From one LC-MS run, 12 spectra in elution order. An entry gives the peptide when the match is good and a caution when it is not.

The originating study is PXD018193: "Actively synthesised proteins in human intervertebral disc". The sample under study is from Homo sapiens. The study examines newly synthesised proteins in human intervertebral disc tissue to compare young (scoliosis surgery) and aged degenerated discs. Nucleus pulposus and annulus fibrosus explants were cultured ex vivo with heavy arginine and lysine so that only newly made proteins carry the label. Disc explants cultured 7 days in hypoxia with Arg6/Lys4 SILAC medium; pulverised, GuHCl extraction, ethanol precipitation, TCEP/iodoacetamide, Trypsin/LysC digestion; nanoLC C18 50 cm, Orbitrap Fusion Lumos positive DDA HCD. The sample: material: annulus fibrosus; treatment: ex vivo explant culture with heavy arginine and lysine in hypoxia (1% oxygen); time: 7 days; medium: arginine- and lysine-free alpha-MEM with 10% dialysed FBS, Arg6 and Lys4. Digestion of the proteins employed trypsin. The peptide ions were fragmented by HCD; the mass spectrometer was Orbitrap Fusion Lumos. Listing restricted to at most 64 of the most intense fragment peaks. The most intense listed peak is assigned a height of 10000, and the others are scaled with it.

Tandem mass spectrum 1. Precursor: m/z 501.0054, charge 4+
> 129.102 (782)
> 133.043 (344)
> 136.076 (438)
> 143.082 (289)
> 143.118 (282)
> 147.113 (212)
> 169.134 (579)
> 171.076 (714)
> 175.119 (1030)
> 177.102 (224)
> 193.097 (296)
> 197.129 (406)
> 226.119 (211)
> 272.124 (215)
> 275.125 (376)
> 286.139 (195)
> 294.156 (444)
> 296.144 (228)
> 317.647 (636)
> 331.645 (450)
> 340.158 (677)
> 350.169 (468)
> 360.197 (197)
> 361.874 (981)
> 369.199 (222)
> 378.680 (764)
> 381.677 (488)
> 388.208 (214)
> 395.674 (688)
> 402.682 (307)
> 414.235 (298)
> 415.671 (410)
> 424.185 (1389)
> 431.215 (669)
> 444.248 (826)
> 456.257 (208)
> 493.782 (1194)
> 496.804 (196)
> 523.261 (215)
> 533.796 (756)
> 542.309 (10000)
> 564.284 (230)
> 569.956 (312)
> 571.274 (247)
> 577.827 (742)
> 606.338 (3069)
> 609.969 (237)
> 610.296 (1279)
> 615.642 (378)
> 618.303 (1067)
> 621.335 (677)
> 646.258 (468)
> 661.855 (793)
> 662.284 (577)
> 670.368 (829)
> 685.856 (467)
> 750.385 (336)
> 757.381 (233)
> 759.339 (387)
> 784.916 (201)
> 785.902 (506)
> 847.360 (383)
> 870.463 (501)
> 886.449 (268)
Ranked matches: {"(carb)-LHHAC(cam)QGAPVLRPSVC(cam)R": 0.85, "other": 0.15}
Modified residues: carbamylation on the N-terminus, carbamidomethylation on C5 and carbamidomethylation on C16; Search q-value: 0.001; Observed mass: 1999.992 Da
Interpreted peaks:
175.12,y1
618.30,y5
444.25,y7 2+
493.78,y8 2+
542.31,y9 2+
361.87,y9 3+
577.83,y10 2+
606.34,y11 2+
670.37,y12 2+
750.39,y13 2+
785.90,y14 2+
569.96,y15 3+
615.64,y16 3+
294.16,b2
431.22,b3
662.28,b5
331.65,b5 2+
395.67,b6 2+
847.36,b7
424.19,b7 2+
757.38,y6-NH3
870.46,y7-NH3
533.80,y9-NH3 2+
661.86,y12-NH3 2+
415.67,b7-NH3 2+
129.10,a1
169.13,internal-PV-CO
197.13,internal-PV
226.12,internal-GAP
275.13,internal-HH
133.04,immonium C(cam)

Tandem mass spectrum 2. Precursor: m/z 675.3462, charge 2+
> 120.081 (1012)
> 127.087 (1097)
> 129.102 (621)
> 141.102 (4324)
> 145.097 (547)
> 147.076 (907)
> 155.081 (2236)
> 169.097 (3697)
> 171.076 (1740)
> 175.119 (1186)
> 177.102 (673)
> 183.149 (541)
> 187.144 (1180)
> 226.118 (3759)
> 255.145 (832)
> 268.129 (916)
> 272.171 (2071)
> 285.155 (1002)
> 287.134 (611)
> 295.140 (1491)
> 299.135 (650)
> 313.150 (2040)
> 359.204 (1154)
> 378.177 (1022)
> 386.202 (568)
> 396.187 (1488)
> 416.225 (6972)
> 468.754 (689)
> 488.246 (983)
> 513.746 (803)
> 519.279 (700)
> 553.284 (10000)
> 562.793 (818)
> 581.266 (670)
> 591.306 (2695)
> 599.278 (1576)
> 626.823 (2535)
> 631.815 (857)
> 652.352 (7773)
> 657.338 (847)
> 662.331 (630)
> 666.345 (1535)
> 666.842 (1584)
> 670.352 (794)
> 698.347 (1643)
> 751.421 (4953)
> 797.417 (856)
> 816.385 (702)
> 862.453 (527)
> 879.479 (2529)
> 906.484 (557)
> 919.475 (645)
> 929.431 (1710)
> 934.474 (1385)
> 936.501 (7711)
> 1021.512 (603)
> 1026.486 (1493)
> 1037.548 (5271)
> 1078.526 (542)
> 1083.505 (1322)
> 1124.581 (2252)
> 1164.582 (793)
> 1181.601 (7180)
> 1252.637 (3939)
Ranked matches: {"PAGSTGQVVHGSPR": 0.99}
Modified residues: none; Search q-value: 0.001; Observed mass: 1348.678 Da; Termini: one end was not made by the enzyme
Interpreted peaks:
175.12,y1
272.17,y2
359.20,y3
416.23,y4
553.28,y5
652.35,y6
751.42,y7
879.48,y8
936.50,y9
468.75,y9 2+
1037.55,y10
519.28,y10 2+
1124.58,y11
562.79,y11 2+
1181.60,y12
591.31,y12 2+
1252.64,y13
626.82,y13 2+
169.10,b2
226.12,b3
313.15,b4
599.28,b7
698.35,b8
797.42,b9
934.47,b10
1078.53,b12
255.15,y2-NH3
862.45,y8-NH3
919.48,y9-NH3
1164.58,y12-NH3
295.14,b4-H2O
396.19,b5-H2O
581.27,b7-H2O
141.10,a2
285.16,a4
670.35,a8
906.48,a10
666.35,prec-H2O 2+
666.84,prec-NH3 2+
287.13,internal-TGQ
386.20,internal-TGQV

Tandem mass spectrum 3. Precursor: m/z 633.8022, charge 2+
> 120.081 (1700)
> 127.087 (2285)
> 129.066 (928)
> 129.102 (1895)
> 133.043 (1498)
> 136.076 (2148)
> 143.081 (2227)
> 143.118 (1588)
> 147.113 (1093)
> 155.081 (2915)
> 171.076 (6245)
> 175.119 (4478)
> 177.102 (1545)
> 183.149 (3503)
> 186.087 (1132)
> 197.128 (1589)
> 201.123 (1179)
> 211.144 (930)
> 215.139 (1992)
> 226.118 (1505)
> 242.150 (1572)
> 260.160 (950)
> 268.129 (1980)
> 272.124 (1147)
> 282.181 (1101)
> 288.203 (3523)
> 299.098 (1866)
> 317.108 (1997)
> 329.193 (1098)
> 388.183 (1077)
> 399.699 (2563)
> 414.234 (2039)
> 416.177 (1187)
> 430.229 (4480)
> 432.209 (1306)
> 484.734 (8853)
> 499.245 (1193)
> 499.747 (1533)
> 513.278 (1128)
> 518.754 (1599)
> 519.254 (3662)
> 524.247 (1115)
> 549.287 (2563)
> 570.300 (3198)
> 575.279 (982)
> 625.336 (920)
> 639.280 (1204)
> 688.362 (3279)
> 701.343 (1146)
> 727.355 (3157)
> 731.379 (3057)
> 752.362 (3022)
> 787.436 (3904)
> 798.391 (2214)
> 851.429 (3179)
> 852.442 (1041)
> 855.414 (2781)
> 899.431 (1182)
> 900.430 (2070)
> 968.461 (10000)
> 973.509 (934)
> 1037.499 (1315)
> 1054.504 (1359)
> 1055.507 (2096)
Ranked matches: {"DSNVVLDTTM(ox)R": 0.90}
Modified residues: oxidation on M10; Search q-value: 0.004; Observed mass: 1265.590 Da; Termini: one end was not made by the enzyme
Interpreted peaks:
175.12,y1
524.25,y4
639.28,y5
752.36,y6
851.43,y7
317.11,b3
416.18,b4
575.28,y5-CH4SO
688.36,y6-CH4SO
787.44,y7-CH4SO
299.10,b3-H2O
388.18,a4

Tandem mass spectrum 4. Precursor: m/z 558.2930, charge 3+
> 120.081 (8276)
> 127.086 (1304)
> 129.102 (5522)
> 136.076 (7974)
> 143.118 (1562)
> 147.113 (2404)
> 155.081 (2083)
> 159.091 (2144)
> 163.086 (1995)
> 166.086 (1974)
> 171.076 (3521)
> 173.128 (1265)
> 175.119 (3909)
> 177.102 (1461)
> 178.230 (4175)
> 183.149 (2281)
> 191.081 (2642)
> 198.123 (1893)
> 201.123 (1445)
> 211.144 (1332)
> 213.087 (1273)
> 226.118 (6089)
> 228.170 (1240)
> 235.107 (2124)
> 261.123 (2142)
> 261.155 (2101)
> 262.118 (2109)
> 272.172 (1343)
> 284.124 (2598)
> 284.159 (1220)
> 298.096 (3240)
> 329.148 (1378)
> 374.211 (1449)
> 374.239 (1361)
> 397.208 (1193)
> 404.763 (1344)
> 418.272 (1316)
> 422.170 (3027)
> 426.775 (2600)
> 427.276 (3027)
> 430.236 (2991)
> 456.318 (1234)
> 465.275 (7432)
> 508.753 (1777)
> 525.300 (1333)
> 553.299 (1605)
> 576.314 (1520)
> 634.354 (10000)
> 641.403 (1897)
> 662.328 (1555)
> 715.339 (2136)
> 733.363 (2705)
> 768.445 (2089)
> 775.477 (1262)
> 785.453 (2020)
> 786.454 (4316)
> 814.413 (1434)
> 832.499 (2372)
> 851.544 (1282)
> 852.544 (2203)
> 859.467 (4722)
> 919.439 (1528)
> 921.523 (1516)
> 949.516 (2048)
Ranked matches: {"FNPN(deam)AIGVPQPYLNK": 0.90, "FN(deam)PNAIGVPQPYLNK": 0.05}
These differ only in where the modification sits.
Modified residues: deamidation on N4; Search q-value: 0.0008; Observed mass: 1671.857 Da
Interpreted peaks (first sequence):
147.11,y1
261.16,y2
374.24,y3
634.35,y5
859.47,y7
430.24,y7 2+
262.12,b2
715.34,b7
814.41,b8
129.10,y1-H2O
284.12,internal-PN(deam)A
397.21,internal-PN(deam)AI
553.30,internal-PN(deam)AIGV
120.08,immonium F
136.08,immonium Y

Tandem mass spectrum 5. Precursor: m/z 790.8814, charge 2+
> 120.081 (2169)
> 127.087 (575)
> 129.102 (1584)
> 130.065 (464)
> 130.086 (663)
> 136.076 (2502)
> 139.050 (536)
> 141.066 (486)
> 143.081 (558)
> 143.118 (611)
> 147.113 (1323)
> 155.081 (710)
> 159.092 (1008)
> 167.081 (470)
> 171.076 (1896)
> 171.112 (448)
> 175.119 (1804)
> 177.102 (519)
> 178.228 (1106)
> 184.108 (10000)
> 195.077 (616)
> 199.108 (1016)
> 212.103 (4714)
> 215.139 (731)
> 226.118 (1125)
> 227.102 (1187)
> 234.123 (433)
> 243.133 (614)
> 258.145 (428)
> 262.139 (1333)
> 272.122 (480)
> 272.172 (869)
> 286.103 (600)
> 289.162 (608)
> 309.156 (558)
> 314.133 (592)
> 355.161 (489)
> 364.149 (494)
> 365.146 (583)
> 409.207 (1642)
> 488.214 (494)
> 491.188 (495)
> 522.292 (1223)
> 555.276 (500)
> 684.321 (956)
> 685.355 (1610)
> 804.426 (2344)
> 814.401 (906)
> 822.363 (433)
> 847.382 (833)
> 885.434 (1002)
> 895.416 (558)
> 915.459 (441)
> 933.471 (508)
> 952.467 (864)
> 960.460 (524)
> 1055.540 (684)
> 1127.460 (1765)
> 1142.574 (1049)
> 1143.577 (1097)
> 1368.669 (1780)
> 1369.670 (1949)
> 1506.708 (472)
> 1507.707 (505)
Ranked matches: {"LENSGFEPGAFDGLK": 0.85, "other": 0.15}
Modified residues: none; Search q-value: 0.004; Observed mass: 1579.748 Da; Termini: one end was not made by the enzyme
Interpreted peaks:
147.11,y1
804.43,y8
933.47,y9
243.13,b2
129.10,y1-H2O
130.09,y1-NH3
915.46,y9-H2O
215.14,a2
120.08,immonium F

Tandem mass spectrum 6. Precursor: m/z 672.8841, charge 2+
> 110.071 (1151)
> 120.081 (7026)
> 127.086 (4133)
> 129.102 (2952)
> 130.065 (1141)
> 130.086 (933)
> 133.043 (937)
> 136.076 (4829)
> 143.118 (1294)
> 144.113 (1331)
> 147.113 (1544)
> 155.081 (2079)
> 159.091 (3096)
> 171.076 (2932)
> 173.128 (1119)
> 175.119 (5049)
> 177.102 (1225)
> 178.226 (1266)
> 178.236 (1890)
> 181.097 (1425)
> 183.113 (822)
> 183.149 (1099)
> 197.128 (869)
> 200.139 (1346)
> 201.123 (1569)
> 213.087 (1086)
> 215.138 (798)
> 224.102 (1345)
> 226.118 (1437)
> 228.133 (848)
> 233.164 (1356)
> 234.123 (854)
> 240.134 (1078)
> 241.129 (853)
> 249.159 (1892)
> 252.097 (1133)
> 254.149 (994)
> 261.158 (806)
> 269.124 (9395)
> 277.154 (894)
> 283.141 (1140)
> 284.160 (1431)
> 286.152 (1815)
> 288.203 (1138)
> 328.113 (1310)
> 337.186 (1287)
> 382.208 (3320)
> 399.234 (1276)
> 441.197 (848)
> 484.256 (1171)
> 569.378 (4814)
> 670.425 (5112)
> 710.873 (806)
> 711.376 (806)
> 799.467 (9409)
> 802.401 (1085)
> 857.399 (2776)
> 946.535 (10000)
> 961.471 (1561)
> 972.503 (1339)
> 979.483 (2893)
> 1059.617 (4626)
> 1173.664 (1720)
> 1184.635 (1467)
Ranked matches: {"(carb)-KNLFETPILAR": 0.85, "other": 0.15}
Modified residues: carbamylation on the N-terminus; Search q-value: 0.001; Observed mass: 1343.754 Da
Interpreted peaks:
175.12,y1
569.38,y5
670.43,y6
799.47,y7
946.54,y8
1059.62,y9
1173.66,y10
286.15,b2
399.23,b3
269.12,b2-NH3
382.21,b3-NH3
144.11,a1
200.14,internal-NL-CO
228.13,internal-NL
233.16,internal-LF-CO
261.16,internal-LF
120.08,immonium F

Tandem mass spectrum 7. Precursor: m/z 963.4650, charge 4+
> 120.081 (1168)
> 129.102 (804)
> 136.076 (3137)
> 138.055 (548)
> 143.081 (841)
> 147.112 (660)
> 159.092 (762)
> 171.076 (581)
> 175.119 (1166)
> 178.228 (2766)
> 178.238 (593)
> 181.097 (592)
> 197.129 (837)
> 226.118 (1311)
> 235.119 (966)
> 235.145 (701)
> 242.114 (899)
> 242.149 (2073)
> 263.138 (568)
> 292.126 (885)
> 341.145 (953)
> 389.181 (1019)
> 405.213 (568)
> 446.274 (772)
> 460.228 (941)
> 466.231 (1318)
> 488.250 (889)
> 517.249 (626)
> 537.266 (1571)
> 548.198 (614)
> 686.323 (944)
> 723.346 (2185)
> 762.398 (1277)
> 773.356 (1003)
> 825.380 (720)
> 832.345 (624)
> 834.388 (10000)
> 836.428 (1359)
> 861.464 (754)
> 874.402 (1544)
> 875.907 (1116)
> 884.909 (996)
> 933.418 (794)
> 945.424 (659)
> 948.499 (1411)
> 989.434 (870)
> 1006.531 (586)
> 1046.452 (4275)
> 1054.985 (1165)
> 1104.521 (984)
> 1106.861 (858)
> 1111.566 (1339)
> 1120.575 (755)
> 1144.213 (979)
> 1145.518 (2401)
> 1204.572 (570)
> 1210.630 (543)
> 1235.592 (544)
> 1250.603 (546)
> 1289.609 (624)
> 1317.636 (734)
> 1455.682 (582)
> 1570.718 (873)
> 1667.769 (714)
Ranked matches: {"AAVYQPQPHPQPPPYGH(cam)C(cam)VTDSGVVYSVGMQWLK": 0.25, "AAVYQPQPH(cam)PQPPPYGHC(cam)VTDSGVVYSVGMQWLK": 0.05, "other": 0.70}
These differ only in where the modification sits.
Observed mass: 3849.831 Da
Interpreted peaks (first sequence):
147.11,y1
446.27,y3
762.40,y6
861.46,y7
948.50,y8
1111.57,y9
1210.63,y10
1317.64,y23 2+
1106.86,y29 3+
143.08,b2
242.15,b3
405.21,b4
836.43,b15 2+
1235.59,b33 3+
129.10,y1-H2O
466.23,y8-NH3 2+
389.18,internal-YQP
460.23,internal-PQPH
488.25,internal-VYQP
136.08,immonium Y
159.09,immonium W

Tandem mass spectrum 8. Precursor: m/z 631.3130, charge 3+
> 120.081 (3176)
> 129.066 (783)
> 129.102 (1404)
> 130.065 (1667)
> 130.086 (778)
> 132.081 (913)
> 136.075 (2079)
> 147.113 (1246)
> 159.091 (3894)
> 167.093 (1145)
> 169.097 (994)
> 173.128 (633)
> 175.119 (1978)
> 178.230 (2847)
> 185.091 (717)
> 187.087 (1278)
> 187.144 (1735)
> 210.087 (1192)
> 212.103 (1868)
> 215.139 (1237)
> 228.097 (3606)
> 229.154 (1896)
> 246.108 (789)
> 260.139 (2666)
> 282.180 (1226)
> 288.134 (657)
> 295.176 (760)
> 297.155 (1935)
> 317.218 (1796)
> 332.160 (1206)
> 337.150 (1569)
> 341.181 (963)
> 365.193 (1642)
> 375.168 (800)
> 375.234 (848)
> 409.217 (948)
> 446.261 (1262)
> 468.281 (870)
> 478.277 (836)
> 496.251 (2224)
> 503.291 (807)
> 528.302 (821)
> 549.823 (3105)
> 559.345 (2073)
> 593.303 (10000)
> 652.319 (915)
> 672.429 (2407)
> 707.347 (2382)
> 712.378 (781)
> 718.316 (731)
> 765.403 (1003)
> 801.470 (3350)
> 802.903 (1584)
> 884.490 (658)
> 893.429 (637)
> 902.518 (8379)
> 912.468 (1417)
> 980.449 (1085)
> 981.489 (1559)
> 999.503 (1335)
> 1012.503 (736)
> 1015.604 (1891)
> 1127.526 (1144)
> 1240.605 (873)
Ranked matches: {"TWGLH(cam)LFSWNPSYAR": 0.70, "other": 0.30}
Observed mass: 1890.917 Da
Interpreted peaks:
175.12,y1
409.22,y3
496.25,y4
593.30,y5
297.16,y5 2+
707.35,y6
893.43,y7
980.45,y8
1127.53,y9
1240.61,y10
802.90,y13 2+
288.13,b2
652.32,b5
765.40,b6
912.47,b7
999.50,b8
981.49,b8-H2O
260.14,a2
365.19,internal-GLH(cam)
478.28,internal-GLH(cam)L
120.08,immonium F
136.08,immonium Y
159.09,immonium W

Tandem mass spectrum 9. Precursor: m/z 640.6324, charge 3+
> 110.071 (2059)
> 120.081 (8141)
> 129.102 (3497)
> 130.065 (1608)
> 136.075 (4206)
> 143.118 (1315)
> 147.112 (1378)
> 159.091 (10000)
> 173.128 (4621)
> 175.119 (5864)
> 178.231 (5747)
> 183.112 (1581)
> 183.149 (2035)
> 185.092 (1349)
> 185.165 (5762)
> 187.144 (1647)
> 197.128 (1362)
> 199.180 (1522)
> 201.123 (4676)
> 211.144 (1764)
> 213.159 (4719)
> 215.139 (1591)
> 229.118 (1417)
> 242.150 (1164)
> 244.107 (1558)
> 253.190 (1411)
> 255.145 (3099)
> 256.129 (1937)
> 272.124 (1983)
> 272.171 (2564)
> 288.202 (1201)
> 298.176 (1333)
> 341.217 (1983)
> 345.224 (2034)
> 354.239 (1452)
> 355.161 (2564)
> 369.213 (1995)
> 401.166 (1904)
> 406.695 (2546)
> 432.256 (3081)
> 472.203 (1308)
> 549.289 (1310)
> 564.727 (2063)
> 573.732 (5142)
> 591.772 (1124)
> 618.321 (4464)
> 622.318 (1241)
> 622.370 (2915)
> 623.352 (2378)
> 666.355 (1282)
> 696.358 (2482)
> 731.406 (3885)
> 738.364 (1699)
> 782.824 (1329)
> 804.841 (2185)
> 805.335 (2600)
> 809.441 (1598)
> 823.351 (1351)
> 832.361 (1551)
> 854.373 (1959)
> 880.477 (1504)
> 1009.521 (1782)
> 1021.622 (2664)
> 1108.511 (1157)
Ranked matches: {"LVVTFVDPSGEFMDAVR with a calcium ion in place of two protons (+37.947 Da) (unlocalised)": 0.40, "other": 0.60}
Observed mass: 1918.875 Da
Interpreted peaks:
175.12,y1
345.22,y3
738.36,y6
1108.51,y10
804.84,y14 2+
854.37,y15 2+
213.16,b2
185.17,a2
120.08,immonium F

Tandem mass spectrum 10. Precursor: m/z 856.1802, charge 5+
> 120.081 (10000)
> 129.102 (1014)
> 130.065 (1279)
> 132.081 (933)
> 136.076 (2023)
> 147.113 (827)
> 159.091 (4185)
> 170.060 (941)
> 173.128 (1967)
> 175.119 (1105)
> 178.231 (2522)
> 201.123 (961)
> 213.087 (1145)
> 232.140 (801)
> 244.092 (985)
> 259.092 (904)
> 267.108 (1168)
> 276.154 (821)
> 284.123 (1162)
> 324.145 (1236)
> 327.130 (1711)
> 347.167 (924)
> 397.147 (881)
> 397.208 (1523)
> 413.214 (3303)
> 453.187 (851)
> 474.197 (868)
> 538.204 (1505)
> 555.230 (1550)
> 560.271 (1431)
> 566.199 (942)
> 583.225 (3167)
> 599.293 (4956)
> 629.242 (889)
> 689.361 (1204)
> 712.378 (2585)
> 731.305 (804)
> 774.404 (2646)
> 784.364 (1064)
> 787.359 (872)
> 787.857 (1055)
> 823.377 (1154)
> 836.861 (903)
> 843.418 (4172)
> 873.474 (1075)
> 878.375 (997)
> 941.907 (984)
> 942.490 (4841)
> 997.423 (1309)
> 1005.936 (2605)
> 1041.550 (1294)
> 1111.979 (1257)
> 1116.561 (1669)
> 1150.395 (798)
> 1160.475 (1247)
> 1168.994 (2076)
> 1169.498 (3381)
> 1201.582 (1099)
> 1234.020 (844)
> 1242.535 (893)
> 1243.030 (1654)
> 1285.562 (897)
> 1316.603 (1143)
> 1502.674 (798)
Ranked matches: {"WSDGHPMQFENWRPNQPDNFFAAGEDC(cam)VVMIWHEK isolated at M+2": 0.98}
Modified residues: carbamidomethylation on C27; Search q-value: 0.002; Observed mass: 4275.865 Da (M+2 peak)
Interpreted peaks:
147.11,y1
276.15,y2
413.21,y3
599.29,y4
712.38,y5
843.42,y6
942.49,y7
1041.55,y8
1201.58,y9
1316.60,y10
1502.67,y12
787.36,y13 2+
583.23,b5
941.91,b15 2+
1005.94,b16 2+
1111.98,b18 2+
1168.99,b19 2+
1242.54,b20 2+
129.10,y1-H2O
997.42,b16-NH3 2+
1160.48,b19-NH3 2+
1234.02,b20-NH3 2+
555.23,a5
213.09,internal-PD
244.09,internal-EN
267.11,internal-HE
324.15,internal-WH
327.13,internal-PDN
397.15,internal-SDGH
453.19,internal-WHE
474.20,internal-PDNF
120.08,immonium F
159.09,immonium W
787.86,y13 2+ 13C
1169.50,b19 2+ 13C
1243.03,b20 2+ 13C

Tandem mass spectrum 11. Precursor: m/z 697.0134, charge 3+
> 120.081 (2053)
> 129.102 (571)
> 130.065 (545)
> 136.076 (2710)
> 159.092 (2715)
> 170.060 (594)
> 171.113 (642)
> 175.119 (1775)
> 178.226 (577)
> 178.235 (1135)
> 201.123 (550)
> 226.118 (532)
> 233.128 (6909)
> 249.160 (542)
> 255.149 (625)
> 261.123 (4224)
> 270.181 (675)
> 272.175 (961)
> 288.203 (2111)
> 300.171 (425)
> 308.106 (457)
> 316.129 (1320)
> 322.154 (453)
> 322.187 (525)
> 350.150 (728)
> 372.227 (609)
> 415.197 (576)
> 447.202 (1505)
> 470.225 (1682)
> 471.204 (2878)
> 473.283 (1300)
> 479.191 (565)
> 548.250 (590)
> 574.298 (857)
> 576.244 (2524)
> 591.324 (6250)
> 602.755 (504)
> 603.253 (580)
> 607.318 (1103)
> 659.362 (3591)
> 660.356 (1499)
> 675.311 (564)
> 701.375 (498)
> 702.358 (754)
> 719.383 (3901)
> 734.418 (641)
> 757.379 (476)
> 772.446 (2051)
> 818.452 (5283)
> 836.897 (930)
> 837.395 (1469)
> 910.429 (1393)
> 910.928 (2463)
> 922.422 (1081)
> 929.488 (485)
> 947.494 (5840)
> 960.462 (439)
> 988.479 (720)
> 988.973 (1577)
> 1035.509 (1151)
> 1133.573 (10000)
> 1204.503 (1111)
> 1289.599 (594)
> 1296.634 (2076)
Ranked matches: {"LGVFC(cam)FSQENIIWANLR + a sodium ion in place of a proton (+21.982 Da) (site open)": 0.90}
Observed mass: 2088.018 Da
Interpreted peaks:
175.12,y1
288.20,y2
473.28,y4
659.36,y5
772.45,y6
836.90,y13 2+
910.43,y14 2+
988.48,y16 2+
171.11,b2
270.18,b3
1204.50,b10
1133.57,y9-NH3
120.08,immonium F
159.09,immonium W
837.40,y13 2+ 13C
910.93,y14 2+ 13C
988.97,y16 2+ 13C

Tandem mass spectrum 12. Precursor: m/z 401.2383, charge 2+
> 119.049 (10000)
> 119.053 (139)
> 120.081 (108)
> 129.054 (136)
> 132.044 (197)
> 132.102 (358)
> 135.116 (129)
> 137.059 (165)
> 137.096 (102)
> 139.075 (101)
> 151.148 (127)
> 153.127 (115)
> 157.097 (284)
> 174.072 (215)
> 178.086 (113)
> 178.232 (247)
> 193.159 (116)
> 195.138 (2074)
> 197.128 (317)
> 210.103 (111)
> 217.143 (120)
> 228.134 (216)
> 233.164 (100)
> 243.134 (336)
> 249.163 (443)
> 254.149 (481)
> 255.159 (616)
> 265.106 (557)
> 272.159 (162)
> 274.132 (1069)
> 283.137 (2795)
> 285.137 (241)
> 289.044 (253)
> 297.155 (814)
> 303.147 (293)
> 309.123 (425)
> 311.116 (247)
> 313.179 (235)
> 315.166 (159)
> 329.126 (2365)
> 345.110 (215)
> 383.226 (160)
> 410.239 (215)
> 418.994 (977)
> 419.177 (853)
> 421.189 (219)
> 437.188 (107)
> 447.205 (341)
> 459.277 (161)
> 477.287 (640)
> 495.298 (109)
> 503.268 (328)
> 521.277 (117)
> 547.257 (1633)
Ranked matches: {"(carb)-LASLIEI": 0.35, "other": 0.65}
Observed mass: 800.462 Da
Interpreted peaks:
132.10,y1
157.10,b1
228.13,b2
315.17,b3
243.13,y2-H2O
297.16,b3-H2O
410.24,b4-H2O